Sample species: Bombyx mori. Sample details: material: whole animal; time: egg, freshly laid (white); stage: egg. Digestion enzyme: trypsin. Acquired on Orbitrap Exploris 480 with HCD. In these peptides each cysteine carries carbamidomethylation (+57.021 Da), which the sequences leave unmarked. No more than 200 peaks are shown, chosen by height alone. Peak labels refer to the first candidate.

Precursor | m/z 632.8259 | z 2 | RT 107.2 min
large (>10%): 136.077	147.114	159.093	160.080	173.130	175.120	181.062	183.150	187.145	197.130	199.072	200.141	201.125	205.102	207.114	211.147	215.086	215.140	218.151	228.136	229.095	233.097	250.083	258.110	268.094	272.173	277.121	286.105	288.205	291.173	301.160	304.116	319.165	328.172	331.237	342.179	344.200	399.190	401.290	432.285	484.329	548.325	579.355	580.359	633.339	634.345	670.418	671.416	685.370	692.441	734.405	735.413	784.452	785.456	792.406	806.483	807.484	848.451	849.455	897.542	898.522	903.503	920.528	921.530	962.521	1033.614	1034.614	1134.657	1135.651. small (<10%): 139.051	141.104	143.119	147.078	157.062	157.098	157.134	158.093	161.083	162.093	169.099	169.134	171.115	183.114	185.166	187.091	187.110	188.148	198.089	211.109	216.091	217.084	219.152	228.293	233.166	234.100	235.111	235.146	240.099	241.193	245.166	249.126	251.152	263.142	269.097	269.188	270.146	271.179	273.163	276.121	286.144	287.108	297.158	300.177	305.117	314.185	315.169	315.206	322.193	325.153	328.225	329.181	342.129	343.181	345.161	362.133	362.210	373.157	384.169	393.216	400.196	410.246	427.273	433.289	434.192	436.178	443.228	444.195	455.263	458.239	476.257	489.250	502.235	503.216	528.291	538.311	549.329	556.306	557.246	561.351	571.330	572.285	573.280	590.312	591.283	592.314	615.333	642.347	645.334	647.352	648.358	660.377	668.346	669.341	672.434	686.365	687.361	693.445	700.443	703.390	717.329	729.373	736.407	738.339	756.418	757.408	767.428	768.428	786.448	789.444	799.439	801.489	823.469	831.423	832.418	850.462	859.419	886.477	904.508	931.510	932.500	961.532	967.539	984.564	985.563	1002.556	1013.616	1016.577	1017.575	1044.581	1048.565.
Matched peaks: y1 at 175.120, y2 at 288.205, y3 at 401.290, y4 at 548.325, y5 at 734.405, y6 at 848.451, y7 at 961.532, y8 at 1048.565, b2 at 217.084, b3 at 304.116, b6 at 717.329, y1-NH3 at 158.093, y2-NH3 at 271.179, y4-CH4SO at 484.329, y6-CH4SO at 784.452, y6-NH3 at 831.423, y8-CH4SO at 984.564, b2-H2O at 199.072, b3-H2O at 286.105, b4-H2O at 399.190, a3 at 276.121, imm W at 159.093, b3-H2O isotope at 287.108, b4-H2O isotope at 400.196, y4 isotope at 549.329, y5 isotope at 735.413, y6-CH4SO isotope at 785.456, y6 isotope at 849.455, y6 2nd isotope at 850.462, y8-CH4SO isotope at 985.563
Top hit: [Acetyl]-SSSLNWM[Oxidation]IIR
Chance of being right: 99%
Molecular formula: C55H89N15O17S
Theoretical neutral mass: 1263.6282 Da
Precursor mass error: +7.2 ppm
Protein: Large ribosomal subunit protein eL28 (RpL28, Q5UAR0)
Organism: Bombyx mori
Observed mass: 1263.637 Da
Stretches of unproven order: S1-S2